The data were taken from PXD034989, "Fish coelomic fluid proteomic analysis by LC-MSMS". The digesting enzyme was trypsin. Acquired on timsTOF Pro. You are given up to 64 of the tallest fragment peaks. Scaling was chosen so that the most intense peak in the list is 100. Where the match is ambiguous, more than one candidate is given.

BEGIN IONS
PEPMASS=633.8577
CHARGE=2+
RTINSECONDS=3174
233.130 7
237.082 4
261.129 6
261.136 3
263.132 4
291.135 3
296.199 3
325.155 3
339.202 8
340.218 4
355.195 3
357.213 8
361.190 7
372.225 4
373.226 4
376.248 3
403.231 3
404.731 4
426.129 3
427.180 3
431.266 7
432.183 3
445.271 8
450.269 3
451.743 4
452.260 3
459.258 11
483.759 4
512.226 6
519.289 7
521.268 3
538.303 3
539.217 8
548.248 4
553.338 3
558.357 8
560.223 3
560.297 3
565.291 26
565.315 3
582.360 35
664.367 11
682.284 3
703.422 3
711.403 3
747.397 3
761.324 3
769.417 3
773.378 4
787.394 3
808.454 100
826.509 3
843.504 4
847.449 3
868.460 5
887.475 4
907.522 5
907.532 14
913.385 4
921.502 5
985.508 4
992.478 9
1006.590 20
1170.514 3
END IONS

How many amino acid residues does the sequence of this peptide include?
11 residues.

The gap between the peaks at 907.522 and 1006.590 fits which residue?
Taking the difference yields 99.068, in agreement with valine (V), residue mass 99.068.

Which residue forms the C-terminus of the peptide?
Lysine, i.e. K.

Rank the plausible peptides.
* YPVVPEPIQPK (almost certain)

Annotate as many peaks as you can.
y7: 808.45
y5: 582.36
y9: 1006.59
b4: 459.26
internal PIQ: 339.20
a2: 233.13
a4: 431.27
y8: 907.52
y7^2: 404.73
y3: 372.23
b5-H2O: 538.30
y3-NH3: 355.20
y6: 711.40